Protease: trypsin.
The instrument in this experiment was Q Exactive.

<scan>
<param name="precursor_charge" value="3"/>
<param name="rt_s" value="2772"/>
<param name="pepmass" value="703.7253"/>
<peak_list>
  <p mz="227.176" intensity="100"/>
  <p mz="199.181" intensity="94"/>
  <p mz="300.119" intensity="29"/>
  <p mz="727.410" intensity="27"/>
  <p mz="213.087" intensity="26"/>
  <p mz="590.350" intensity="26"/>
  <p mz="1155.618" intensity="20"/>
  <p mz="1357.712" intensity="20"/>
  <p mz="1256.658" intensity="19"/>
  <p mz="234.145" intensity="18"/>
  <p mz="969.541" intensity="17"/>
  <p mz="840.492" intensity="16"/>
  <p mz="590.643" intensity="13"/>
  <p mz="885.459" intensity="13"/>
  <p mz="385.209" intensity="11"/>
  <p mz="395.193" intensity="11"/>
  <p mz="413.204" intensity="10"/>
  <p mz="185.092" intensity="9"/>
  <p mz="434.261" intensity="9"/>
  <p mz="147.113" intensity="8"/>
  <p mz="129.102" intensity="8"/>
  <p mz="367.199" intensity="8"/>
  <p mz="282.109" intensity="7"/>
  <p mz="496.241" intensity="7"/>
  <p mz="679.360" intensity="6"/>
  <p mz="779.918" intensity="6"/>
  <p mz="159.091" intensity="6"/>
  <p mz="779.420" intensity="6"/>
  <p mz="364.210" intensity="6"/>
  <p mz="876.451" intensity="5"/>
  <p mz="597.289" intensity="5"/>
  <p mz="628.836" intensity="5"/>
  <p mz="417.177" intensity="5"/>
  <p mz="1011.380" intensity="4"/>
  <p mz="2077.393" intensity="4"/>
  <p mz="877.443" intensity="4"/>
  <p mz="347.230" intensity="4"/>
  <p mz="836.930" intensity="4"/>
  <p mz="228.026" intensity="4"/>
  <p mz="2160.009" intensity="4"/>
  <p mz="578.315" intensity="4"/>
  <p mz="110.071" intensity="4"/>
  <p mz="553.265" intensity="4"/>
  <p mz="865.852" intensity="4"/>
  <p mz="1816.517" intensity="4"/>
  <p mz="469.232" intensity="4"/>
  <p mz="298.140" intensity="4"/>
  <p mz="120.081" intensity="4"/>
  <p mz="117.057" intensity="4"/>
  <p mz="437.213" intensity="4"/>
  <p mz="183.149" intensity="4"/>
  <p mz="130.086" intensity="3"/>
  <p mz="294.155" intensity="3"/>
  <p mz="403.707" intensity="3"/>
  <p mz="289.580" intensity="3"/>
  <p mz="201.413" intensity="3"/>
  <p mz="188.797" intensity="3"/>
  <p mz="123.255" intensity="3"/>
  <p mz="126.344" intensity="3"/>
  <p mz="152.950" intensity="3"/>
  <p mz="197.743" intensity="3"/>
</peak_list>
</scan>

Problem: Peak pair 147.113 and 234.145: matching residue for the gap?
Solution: Taking the difference yields 87.032, in agreement with serine (S), residue mass 87.032.

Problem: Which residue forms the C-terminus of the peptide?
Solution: K, lysine.

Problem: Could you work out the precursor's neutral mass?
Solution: Result 2108.154 Da; calc: (m/z − 1.00728) × 3.

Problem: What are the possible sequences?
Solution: LLLPDSLTTWEIHGVSLSK
How sure: 99%

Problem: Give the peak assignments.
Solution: 147.113 y1 | 234.145 y2 | 347.230 y3 | 434.261 y4 | 590.350 y6 | 727.410 y7 | 364.210 y7++ | 840.492 y8 | 969.541 y9 | 1155.618 y10 | 578.315 y10++ | 1256.658 y11 | 628.836 y11++ | 1357.712 y12 | 679.360 y12++ | 779.420 y14++ | 836.930 y15++ | 885.459 y16++ | 590.643 y16+++ | 227.176 b2 | 129.102 y1-H2O | 130.086 y1-NH3 | 876.451 y16-H2O++ | 779.918 b14-H2O++ | 199.181 a2 | 185.092 int(PD-CO) | 213.087 int(PD) | 282.109 int(PDS-H2O) | 294.155 int(HGV) | 300.119 int(PDS) | 413.204 int(LPDS) | 417.177 int(TWE) | 437.213 int(EIHG) | 110.071 imm H | 159.091 imm W